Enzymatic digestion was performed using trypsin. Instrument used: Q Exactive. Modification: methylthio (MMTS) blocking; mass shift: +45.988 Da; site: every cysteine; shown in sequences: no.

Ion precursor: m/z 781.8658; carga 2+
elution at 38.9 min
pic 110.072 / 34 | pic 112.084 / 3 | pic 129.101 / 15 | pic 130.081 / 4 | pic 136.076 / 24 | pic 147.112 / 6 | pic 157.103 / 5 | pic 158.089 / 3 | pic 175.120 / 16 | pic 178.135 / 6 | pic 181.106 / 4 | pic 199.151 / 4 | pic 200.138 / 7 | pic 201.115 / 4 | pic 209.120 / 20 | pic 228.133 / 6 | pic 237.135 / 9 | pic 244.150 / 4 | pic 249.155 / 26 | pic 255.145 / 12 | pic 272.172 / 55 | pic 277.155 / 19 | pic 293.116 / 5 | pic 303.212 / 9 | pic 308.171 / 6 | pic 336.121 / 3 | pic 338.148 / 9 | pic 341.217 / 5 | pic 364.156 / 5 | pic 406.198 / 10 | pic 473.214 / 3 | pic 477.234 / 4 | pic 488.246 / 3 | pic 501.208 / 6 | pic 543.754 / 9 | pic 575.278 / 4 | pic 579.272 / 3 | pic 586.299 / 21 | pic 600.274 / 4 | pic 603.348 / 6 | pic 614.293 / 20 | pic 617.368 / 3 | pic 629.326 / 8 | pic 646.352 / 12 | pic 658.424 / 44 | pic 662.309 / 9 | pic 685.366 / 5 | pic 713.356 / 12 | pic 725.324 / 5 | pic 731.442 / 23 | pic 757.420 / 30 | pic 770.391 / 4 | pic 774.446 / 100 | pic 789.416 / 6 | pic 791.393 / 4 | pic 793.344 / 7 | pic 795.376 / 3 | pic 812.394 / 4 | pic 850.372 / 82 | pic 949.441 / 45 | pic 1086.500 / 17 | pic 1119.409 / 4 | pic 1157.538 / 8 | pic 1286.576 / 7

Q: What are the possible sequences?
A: IYEAHVGMSSSEPR
Reliability: secure

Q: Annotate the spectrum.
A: y1 = 175.120, y2 = 272.172, y4 = 488.246, y5 = 575.278, y6 = 662.309, y7 = 793.344, y8 = 850.372, y9 = 949.441, y10 = 1086.500, y10^2 = 543.754, y11 = 1157.538, y11^2 = 579.272, y12 = 1286.576, y13^2 = 725.324, b2 = 277.155, b3 = 406.198, b4 = 477.234, b5 = 614.293, b6 = 713.356, y2-NH3 = 255.145, a5 = 586.299, a6 = 685.366, internal-HV = 237.135, internal-YE = 293.116, internal-AHV = 308.171, internal-EAH = 338.148, internal-YEAH = 501.208, immonium H = 110.072, immonium Y = 136.076

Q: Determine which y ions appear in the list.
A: y1, y2, y4, y5, y6, y7, y8, y9, y10, y11, y12 and y13.